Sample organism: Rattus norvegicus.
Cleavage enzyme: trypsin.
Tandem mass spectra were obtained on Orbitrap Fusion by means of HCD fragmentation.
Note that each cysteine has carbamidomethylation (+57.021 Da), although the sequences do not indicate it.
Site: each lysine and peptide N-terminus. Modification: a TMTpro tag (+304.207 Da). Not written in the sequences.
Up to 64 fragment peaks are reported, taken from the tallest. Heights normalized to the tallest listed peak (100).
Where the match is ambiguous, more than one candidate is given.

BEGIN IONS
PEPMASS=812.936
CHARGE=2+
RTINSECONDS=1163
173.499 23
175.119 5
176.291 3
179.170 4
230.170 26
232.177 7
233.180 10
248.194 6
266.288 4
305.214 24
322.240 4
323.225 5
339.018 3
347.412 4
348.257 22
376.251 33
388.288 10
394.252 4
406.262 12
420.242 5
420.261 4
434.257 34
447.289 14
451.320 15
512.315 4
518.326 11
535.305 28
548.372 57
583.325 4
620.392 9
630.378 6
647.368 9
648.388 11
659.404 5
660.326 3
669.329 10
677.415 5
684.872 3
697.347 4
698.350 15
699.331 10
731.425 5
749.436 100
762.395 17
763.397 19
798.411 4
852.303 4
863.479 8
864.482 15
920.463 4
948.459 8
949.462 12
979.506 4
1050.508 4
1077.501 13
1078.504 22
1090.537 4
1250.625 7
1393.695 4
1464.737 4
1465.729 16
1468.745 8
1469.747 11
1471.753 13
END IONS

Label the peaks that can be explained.
ion	m/z
y1	451.320
y2	548.372
y3	677.415
y5	863.479
b1	376.251
b2	447.289
b3	518.326
b4	647.368
b5	762.395
b7	948.459
b8	1077.501
y3-18	659.404
a1	348.257
a7	920.463
intact tag	305.214

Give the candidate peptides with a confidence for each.
AAAEDGEEPK
Confidence: 0.99